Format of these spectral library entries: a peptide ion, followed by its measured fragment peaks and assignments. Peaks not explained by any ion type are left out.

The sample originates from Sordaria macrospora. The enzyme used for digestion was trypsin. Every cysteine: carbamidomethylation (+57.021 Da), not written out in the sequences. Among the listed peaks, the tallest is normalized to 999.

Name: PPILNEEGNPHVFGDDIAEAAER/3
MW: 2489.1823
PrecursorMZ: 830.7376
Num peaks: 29
175.119 74 y1
183.149 53 internal PI-CO
207.124 112 internal PH-CO
211.143 48 internal PI
235.120 59 internal PH
308.196 41 b3
421.284 44 b4
446.235 69 y4
646.316 83 y6
664.366 28 b6
759.398 134 y7
793.405 46 b7
850.417 47 b8
874.426 124 y8
947.447 84 b9-NH3
964.472 427 b9
989.458 88 y9
1046.477 341 y10
1092.000 33 y20++
1170.590 520 a11
1193.543 999 y11
1198.570 568 b11
1269.653 56 a12
1292.617 335 y12
1297.649 196 b12
1429.657 55 y13
1444.719 64 b13
1526.713 197 y14
1731.787 109 b16
Confidence: 99%

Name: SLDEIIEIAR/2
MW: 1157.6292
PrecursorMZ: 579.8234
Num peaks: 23
84.045 19 immonium E-H2O
86.097 451 immonium L/I
102.055 16 immonium E
173.128 999 a2
175.119 169 y1
201.123 333 b2
217.081 53 internal DE-CO
243.132 19 internal EI
245.075 217 internal DE
246.154 77 y2
298.140 20 b3-H2O
316.149 210 b3
342.211 20 y3-NH3
358.160 112 internal LDE
359.240 117 y3
417.195 36 a4
427.184 52 b4-H2O
445.192 184 b4
488.281 288 y4
601.365 721 y5
714.452 419 y6
843.492 301 y7
958.519 865 y8
Confidence: 99%